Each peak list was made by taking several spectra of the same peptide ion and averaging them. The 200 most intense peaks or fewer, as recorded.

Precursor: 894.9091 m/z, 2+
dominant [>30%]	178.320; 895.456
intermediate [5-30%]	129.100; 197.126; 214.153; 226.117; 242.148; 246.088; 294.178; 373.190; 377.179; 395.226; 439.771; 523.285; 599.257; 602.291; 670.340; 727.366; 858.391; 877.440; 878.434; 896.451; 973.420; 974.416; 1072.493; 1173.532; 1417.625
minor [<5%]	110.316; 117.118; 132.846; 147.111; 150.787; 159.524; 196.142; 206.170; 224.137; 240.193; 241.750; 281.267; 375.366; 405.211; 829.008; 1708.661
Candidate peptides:
* QLMNETVDGDYQTFK, firm
Chemical formula: C77H117N19O28S
Matched intensity: 31%
Matched peaks: y8 973.420; a2 214.153; y8 M+1 974.416; y4 523.285; y10 1173.532; y7 858.391; b3 373.190; y9 1072.493; b2 242.148; y3 395.226; y2 294.178; internal QTF 377.179; y1-H2O 129.100; b2-H2O 224.137; y1 147.111

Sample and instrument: Taxon: Escherichia coli. The data were collected using HCD fragmentation.